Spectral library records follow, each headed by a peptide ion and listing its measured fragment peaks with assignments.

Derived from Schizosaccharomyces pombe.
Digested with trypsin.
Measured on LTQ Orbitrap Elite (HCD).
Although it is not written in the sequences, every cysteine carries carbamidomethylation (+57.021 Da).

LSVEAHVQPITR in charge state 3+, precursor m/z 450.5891
```
125.11, 23;
136.08, 25;
155.12, 26;
159.11, 57 (int. SV-CO);
173.13, 219 (a2);
175.12, 32 (y1);
187.11, 41 (int. SV);
201.12, 166 (b2);
209.10, 27 (int. AH);
229.12, 23 (int. VE);
234.12, 12;
243.66, 20 (y4^2);
276.17, 15 (y2);
282.18, 22 (b3-H2O);
308.17, 11 (int. AHV);
316.15, 32 (int. SVE);
319.11, 17;
338.15, 25 (int. EAH);
360.20, 10;
387.19, 18 (int. SVEA);
409.22, 22;
425.75, 187 (y7^2);
436.23, 12 (int. AHVQ);
437.21, 52 (int. VEAH);
461.27, 213 (y8^2);
469.28, 10 (y4-NH3);
486.30, 220 (y4);
496.25, 17;
506.24, 10;
516.78, 81 (y9-H2O^2);
523.26, 29;
524.25, 56;
525.79, 242 (y9^2);
536.28, 22;
565.27, 15;
575.32, 555 (y10^2);
595.32, 16;
596.35, 10 (y5-H2O);
597.33, 12 (y5-NH3);
609.83, 60 (y11-H2O^2);
614.36, 206 (y5);
618.84, 999 (y11^2);
623.32, 46;
623.83, 58;
637.33, 10 (b6);
638.40, 20;
664.34, 29;
713.43, 180 (y6);
751.37, 44;
850.49, 99 (y7);
921.53, 54 (y8);
1050.56, 25 (y9);
1051.59, 21
```
Certainty: 99%